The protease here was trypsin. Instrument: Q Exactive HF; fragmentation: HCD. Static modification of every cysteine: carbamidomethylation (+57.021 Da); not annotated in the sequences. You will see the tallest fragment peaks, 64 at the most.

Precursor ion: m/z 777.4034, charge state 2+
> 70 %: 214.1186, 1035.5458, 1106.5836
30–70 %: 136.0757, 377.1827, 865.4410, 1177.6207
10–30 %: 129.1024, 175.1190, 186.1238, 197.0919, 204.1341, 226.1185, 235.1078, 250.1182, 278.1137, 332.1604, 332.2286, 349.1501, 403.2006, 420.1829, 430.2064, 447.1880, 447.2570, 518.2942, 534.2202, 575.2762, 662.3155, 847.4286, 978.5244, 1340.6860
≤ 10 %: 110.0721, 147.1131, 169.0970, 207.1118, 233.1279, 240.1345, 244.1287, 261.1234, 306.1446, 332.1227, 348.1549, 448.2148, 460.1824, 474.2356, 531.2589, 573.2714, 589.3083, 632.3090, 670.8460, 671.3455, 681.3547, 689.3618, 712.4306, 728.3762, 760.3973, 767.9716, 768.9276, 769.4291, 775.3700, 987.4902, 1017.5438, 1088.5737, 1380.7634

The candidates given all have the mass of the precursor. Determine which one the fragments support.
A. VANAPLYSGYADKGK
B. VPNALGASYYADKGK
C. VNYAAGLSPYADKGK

The answer is VNYAAGLSPYADKGK, option C.

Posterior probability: 99%
Peaks accounted for:
214.1186 → b(2)
1035.5458 → y(10)
1106.5836 → y(11)
865.4410 → y(8)
377.1827 → b(3)
1177.6207 → y(12)
136.0757 → imm. Y
129.1024 → y(1)-18
332.2286 → y(3)
349.1501 → int. NYA
332.1604 → int. PYA
447.1880 → int. PYAD
518.2942 → y(5)
278.1137 → int. NY
235.1078 → int. YA
447.2570 → y(4)
978.5244 → y(9)
1340.6860 → y(13)
250.1182 → int. NY-28
197.0919 → b(2)-17
204.1341 → y(2)
430.2064 → b(4)-18
186.1238 → a(2)
847.4286 → y(8)-18
261.1234 → int. PY
448.2148 → b(4)
760.3973 → y(7)-18
671.3455 → b(7)-18
207.1118 → int. YA-28
147.1131 → y(1)
589.3083 → y(12)^2
244.1287 → int. DK
1017.5438 → y(10)-18
681.3547 → y(6)
670.8460 → y(13)^2
1088.5737 → y(11)-18
306.1446 → int. YAA
689.3618 → b(7)
233.1279 → int. PY-28
348.1549 → int. SPY